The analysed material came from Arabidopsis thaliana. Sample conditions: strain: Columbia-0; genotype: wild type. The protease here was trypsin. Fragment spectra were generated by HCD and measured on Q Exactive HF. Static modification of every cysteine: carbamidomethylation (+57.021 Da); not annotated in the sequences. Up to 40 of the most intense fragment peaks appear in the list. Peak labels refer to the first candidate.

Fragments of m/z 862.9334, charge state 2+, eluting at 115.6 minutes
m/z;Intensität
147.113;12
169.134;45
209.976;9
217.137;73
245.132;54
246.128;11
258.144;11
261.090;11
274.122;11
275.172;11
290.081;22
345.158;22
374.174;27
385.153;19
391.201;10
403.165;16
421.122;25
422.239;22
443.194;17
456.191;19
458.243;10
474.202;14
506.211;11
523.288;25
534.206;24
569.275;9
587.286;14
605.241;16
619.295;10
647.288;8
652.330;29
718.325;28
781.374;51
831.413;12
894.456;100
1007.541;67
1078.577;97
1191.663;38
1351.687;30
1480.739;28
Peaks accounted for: 894.46 [y_7], 1078.58 [y_9], 217.14 [a_2], 1007.54 [y_8], 245.13 [b_2], 781.37 [y_6], 1191.66 [y_10], 1351.69 [y_11], 652.33 [y_5], 718.33 [b_6], 1480.74 [y_12], 374.17 [b_3], 421.12 [MEC internal], 523.29 [y_4], 534.21 [b_4], 422.24 [y_3], 345.16 [CLA internal], 290.08 [EC internal], 385.15 [ECL-H2O internal], 403.17 [ECL internal], 474.20 [ECLA internal], 831.41 [b_7], 147.11 [y_1], 274.12 [CL internal], 261.09 [ME internal], 246.13 [CL-CO internal], 275.17 [y_2], 506.21 [a_4], 258.14 [y_2-NH3], 619.30 [a_5], 458.24 [CLAI internal], 647.29 [b_5]
Candidate sequences:
1. LMECLAILEETFQK, 0.99
Mods: only the fixed ones
Monoisotopic mass: 1723.8525 Da
Error: -0.1 ppm
Intensity explained: 87%
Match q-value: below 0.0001
Measured neutral mass: 1723.852 Da
Order not fixed by the main ion series: L1-M2